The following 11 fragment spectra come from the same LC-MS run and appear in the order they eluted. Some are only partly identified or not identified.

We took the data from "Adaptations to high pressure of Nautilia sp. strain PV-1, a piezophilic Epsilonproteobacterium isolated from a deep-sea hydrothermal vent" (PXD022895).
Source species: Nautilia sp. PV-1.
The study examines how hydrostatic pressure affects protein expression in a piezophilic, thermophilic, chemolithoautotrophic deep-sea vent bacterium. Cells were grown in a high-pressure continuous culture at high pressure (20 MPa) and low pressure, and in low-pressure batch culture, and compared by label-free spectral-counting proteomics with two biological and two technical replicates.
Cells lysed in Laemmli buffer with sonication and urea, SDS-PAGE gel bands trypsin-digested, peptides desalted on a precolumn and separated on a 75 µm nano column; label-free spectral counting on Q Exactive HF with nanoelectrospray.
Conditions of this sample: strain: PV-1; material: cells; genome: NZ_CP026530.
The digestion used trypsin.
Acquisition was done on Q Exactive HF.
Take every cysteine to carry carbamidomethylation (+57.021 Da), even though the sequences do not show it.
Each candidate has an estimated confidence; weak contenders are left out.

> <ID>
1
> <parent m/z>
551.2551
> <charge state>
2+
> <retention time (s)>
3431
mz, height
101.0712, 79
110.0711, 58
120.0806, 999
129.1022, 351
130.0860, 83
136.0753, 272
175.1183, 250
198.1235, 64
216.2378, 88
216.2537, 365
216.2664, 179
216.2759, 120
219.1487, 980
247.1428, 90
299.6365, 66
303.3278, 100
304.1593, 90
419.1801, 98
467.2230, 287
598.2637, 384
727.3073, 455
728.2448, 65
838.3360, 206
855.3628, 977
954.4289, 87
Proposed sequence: not identified

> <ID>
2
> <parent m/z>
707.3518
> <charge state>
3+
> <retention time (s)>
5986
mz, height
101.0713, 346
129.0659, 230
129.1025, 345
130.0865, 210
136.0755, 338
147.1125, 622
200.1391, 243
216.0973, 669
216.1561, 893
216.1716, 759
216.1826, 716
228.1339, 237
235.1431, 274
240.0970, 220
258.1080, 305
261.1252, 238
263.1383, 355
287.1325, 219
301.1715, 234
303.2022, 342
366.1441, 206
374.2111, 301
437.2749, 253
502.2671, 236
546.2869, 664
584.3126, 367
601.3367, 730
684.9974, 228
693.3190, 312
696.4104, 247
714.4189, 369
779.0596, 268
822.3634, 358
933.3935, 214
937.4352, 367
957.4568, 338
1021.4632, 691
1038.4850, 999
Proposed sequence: QVIIM(+15.99)LQEQAAEMEADGVK as its M+1 isotope (strong, 90%)
Explained intensity: 32%
Fragment assignments: 601.3367 is b5; 147.1125 is y1; 714.4189 is b6; 584.3126 is b5-NH3; 101.0713 is a1; 129.1025 is y1-H2O; 303.2022 is y3; 374.2111 is int(IIM(+15.99)); 437.2749 is b4-NH3; 696.4104 is b6-H2O; 200.1391 is a2; 228.1339 is b2; 502.2671 is int(IM(+15.99)LQ); 130.0865 is y1-NH3

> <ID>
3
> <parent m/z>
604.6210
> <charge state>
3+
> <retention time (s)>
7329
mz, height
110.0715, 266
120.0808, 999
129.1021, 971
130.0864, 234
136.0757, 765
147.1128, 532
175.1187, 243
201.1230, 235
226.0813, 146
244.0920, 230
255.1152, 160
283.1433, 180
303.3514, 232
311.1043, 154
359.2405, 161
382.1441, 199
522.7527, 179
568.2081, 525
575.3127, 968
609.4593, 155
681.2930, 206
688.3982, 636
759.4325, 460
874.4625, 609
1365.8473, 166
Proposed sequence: M(+15.99)YAADIEQDAISE(+14.02)AVR (weak, 40%)
Fragment assignments: 575.3127 is y5; 136.0757 is imm Y; 688.3982 is y6; 874.4625 is y8; 568.2081 is b5; 759.4325 is y7; 175.1187 is y1; 201.1230 is int(IS); 244.0920 is int(QD); 681.2930 is b6; 382.1441 is b3; 311.1043 is b2

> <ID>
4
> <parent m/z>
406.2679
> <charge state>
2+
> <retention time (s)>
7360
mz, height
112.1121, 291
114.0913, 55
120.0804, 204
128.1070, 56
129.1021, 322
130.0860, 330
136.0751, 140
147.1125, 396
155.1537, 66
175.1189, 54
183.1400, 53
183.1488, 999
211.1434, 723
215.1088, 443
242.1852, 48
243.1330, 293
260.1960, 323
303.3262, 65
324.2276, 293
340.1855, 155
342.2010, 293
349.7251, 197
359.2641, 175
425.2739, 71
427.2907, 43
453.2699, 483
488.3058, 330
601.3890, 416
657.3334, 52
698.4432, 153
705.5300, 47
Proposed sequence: unknown

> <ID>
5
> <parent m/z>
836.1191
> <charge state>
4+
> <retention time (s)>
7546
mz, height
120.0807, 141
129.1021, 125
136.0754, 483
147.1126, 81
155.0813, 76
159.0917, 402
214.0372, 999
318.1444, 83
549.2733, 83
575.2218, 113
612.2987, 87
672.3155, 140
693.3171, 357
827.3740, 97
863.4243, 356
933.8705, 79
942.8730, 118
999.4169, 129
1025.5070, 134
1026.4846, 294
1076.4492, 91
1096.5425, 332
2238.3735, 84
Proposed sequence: GHDNVQGATDMCCLSHTLPGYYGLSEGSWK as its M+1 isotope (weak, 60%)
Fragment assignments: 136.0754 is imm Y; 159.0917 is imm W; 693.3171 is y6; 863.4243 is y8; 1026.4846 is y9; 672.3155 is y12²⁺; 999.4169 is b18²⁺; 129.1021 is y1-H2O; 942.8730 is b17²⁺; 1076.4492 is b20²⁺; 318.1444 is int(PGY); 147.1126 is y1; 933.8705 is b17-H2O²⁺; 155.0813 is int(PG)

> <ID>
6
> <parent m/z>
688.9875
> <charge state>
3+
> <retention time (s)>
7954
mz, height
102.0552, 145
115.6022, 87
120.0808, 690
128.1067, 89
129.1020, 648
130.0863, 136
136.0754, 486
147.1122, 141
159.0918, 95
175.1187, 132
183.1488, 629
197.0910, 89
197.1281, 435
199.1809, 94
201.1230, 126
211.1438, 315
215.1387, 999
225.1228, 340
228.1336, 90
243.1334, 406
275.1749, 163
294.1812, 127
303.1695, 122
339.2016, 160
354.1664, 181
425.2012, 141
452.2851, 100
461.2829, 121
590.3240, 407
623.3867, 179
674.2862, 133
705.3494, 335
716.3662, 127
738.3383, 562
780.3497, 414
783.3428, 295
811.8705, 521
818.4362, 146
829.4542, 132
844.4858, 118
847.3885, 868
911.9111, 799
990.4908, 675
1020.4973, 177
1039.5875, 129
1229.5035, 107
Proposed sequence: ELEAFSQFASDLDEASRK + a sodium ion in place of a proton (+21.982 Da) (site open) (strong, 90%)
Fragment assignments: 215.1387 is a2; 847.3885 is y15²⁺; 911.9111 is y16²⁺; 120.0808 is imm F; 129.1020 is y1-H2O; 738.3383 is y13²⁺; 811.8705 is y14²⁺; 590.3240 is y5; 243.1334 is b2; 225.1228 is b2-H2O; 705.3494 is y6; 354.1664 is b3-H2O; 818.4362 is y7; 102.0552 is a1; 147.1122 is y1; 425.2012 is b4-H2O; 130.0863 is y1-NH3; 461.2829 is y4; 1229.5035 is b11-H2O

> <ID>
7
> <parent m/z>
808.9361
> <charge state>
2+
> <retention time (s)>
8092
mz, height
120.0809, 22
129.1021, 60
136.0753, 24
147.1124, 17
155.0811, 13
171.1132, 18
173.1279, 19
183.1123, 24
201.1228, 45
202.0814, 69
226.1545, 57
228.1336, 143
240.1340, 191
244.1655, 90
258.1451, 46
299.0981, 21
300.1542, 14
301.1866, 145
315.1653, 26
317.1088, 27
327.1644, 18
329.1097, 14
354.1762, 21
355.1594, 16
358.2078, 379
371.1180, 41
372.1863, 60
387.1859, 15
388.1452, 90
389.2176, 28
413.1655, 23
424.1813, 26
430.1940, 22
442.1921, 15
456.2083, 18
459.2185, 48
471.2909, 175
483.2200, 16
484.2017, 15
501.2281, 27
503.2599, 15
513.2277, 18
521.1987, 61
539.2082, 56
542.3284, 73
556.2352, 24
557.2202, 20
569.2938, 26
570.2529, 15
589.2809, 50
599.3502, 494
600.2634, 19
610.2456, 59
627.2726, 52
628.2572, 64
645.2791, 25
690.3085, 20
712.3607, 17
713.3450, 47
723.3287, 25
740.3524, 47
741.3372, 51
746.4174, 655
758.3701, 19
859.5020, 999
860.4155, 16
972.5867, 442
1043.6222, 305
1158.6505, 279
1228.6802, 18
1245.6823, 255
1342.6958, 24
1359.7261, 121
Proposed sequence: no reliable match

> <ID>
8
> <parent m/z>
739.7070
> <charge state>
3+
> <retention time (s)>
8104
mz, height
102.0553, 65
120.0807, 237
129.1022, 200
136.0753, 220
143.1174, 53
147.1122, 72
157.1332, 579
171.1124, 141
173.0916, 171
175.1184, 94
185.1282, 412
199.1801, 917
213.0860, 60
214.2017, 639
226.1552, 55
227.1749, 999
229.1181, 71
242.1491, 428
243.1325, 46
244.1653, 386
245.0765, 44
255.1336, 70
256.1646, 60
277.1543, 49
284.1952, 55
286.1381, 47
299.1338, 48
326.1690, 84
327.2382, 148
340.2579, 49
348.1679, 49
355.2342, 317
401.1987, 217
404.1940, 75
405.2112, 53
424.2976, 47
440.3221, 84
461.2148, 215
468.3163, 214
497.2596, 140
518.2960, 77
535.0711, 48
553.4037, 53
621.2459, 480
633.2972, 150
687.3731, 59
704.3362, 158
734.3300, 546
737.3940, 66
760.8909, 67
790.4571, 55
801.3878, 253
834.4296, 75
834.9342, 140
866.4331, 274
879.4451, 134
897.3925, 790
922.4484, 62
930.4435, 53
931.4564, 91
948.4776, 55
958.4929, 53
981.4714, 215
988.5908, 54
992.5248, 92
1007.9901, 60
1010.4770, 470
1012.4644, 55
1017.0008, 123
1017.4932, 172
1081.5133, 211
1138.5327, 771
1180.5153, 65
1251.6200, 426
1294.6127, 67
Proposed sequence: ALATEPDLLLLDEPAAGM(+15.99)NPK plus a sodium ion in place of a proton (+21.982 Da), site not determined (strong, 90%)
Fragment assignments: 157.1332 is a2; 185.1282 is b2; 244.1653 is y2; 866.4331 is y16²⁺; 801.3878 is y8; 401.1987 is y8²⁺; 981.4714 is y18²⁺; 129.1022 is y1-H2O; 704.3362 is y7; 633.2972 is y6; 834.9342 is y16-CH4SO²⁺+i; 1017.0008 is y19²⁺; 326.1690 is int(PDL); 834.4296 is y16-CH4SO²⁺; 147.1122 is y1; 737.3940 is y8-CH4SO; 102.0553 is imm E; 1180.5153 is y11; 922.4484 is y17-NH3²⁺; 256.1646 is b3; 1007.9901 is y19-H2O²⁺; 226.1552 is y2-H2O; 930.4435 is y9; 340.2579 is int(LLL)

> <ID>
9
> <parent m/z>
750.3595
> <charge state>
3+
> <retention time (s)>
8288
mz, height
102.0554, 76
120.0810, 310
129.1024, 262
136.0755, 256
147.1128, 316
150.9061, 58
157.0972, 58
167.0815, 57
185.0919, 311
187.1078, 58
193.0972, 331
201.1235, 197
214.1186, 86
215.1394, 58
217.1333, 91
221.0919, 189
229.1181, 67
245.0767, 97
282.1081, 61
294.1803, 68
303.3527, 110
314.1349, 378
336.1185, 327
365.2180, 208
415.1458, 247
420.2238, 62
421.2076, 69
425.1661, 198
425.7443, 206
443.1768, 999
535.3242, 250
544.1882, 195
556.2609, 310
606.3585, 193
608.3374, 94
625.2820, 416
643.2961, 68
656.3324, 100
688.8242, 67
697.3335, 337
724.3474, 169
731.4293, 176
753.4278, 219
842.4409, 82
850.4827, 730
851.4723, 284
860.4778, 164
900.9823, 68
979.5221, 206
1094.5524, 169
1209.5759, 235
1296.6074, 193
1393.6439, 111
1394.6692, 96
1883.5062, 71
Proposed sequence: (+26.02)-TGEEISVNPSDDEPFAGLAFK (strong, 90%)
Explained intensity: 73%
Fragment assignments: 443.1768 is b4; 850.4827 is y8; 625.2820 is b6-H2O; 314.1349 is b3; 697.3335 is y13²⁺; 147.1128 is y1; 185.0919 is b2; 120.0810 is imm F; 556.2609 is b5; 129.1024 is y1-H2O; 535.3242 is y5; 415.1458 is int(PSDD); 1209.5759 is y11; 753.4278 is y7; 365.2180 is y3; 979.5221 is y9; 425.7443 is y8²⁺; 425.1661 is b4-H2O; 201.1235 is int(IS); 544.1882 is int(PSDDE); 606.3585 is y6; 1296.6074 is y12; 1094.5524 is y10; 724.3474 is b7-H2O; 245.0767 is int(DE); 214.1186 is int(VN); 102.0554 is imm E; 643.2961 is b6; 294.1803 is y2; 688.8242 is y13-NH3²⁺; 187.1078 is int(SV); 157.0972 is a2; 167.0815 is b2-H2O

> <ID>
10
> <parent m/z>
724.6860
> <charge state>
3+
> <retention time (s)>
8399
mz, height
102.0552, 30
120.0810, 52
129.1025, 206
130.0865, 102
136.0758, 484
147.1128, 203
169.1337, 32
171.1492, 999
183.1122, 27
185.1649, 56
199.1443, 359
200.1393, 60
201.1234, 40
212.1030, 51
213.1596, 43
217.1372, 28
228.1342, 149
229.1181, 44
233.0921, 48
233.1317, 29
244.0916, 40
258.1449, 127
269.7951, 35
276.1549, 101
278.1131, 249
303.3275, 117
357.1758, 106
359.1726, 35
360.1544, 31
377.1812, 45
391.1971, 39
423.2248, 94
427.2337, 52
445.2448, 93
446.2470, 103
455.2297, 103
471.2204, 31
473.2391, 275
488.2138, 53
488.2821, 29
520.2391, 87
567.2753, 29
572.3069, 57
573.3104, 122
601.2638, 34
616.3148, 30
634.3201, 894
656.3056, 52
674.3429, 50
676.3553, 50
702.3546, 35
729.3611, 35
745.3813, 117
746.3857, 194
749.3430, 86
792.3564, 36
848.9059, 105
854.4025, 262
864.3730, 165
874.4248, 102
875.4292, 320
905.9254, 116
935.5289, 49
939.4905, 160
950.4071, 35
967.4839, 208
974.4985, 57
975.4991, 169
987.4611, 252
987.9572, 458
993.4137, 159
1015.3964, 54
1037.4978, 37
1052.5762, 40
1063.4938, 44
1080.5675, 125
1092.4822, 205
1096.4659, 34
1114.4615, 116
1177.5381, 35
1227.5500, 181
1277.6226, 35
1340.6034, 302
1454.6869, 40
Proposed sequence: no confident match

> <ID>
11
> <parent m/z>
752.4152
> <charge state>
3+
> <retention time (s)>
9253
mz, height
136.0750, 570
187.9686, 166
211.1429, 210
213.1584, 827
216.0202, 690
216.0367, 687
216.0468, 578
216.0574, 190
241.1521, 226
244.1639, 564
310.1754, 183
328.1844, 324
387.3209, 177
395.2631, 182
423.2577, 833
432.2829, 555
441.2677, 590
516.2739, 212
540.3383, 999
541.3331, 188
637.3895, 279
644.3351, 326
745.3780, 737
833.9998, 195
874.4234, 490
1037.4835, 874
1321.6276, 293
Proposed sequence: (+26.02)-TLSIVPLLAGGGLYETGAGGSAPK (strong, 85%)
Explained intensity: 72%
Fragment assignments: 540.3383 is b5; 1037.4835 is y11; 423.2577 is b4-H2O; 213.1584 is a2; 745.3780 is y9; 441.2677 is b4; 136.0750 is imm Y; 244.1639 is y2; 874.4234 is y10; 644.3351 is y8; 328.1844 is b3; 1321.6276 is y15; 637.3895 is b6; 241.1521 is b2; 516.2739 is y6; 211.1429 is int(PL); 310.1754 is b3-H2O; 395.2631 is int(PLLA)